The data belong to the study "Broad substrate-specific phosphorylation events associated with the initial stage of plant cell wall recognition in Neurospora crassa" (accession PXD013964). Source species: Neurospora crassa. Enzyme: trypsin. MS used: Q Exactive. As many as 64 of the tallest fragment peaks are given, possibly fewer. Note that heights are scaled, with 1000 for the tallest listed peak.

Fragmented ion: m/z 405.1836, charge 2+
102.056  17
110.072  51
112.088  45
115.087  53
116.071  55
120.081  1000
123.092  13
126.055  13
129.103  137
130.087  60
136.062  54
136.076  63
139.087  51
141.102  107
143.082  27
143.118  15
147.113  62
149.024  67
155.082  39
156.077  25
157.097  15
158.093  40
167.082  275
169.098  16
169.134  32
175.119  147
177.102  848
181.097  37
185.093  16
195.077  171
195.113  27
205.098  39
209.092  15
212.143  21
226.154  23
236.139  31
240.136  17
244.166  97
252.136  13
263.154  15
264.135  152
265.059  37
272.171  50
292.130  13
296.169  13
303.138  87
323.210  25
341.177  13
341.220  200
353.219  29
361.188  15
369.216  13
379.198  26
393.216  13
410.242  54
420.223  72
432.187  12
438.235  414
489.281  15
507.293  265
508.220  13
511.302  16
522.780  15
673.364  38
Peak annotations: 120.081 (Imm-F) | 129.103 (y1-H2O) | 130.087 (y1-NH3) | 147.113 (y1) | 177.102 (a2) | 195.113 (internal PP) | 205.098 (b2) | 226.154 (y2-H2O) | 244.166 (y2) | 265.059 (internal PS[+79.9663]) | 303.138 (y5^2) | 323.210 (y3-H2O) | 341.220 (y3) | 410.242 (y4-H3PO4) | 507.293 (y5-H3PO4) | 508.220 (y4)
Top candidate: GFPS[+79.9663]PPK
P(correct): 99%
Alternatives: none close
Mods: phosphorylation on S4
Molecular formula: C35H53N8O12P
Calculated mass: 808.3521 Da
Share of listed intensity explained: 55%
Bonds covered: 5 of 6
Protein's organism: Neurospora crassa
Measured neutral mass: 808.353 Da